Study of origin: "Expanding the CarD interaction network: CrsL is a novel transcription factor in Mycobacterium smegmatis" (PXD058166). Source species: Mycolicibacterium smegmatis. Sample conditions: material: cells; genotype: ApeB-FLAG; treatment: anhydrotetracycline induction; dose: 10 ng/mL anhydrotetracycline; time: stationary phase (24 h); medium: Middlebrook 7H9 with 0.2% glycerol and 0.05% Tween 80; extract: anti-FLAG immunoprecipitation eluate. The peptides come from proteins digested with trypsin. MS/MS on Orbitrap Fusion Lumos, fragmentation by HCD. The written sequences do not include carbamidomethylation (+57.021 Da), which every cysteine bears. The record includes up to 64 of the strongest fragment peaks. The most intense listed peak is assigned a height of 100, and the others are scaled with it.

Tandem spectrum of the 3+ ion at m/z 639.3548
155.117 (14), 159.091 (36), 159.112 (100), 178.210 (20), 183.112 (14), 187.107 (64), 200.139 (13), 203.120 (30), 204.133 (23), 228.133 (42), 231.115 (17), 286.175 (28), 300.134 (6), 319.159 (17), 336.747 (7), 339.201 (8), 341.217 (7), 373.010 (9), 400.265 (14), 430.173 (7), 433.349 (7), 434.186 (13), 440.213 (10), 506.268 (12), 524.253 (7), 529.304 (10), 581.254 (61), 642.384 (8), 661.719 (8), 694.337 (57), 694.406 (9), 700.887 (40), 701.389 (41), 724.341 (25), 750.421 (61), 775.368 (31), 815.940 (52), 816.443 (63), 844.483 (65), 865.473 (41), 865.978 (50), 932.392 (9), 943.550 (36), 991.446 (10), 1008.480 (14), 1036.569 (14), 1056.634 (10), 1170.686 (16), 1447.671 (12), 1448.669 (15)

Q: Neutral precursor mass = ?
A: Take the m/z, subtract 1.00728, multiply what remains by 3, and you get 1915.043 Da.

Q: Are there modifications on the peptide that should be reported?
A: Negative.

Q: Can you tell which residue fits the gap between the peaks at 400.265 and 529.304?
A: Gap: 129.039 | Match: glutamate (E) | Residue mass: 129.043

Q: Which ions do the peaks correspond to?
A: y3+ = 400.27, y4+ = 529.30, y5+ = 642.38, y7+ = 844.48, y8+ = 943.55, y9+ = 1056.63, y10+ = 1170.69, y12++ = 700.89, y13++ = 750.42, y14++ = 815.94, y15++ = 865.47, b2+ = 187.11, b3+ = 286.18, a2+ = 159.11, int. VM-CO = 203.12, int. VM = 231.12, y12++ M+1 = 701.39, y14++ M+1 = 816.44, y15++ M+1 = 865.98

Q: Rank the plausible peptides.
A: SVVMVTENLVTTIERPK (99%)
Probably mixed in: INIKPQVDQWIFDDGK [z=3] - y2+ = 204.13, b2+ = 228.13, y3+ = 319.16, b3+ = 341.22, y4+ = 434.19, y5+ = 581.25, y6+ = 694.34, b9+ = 1036.57, y12+ = 1447.67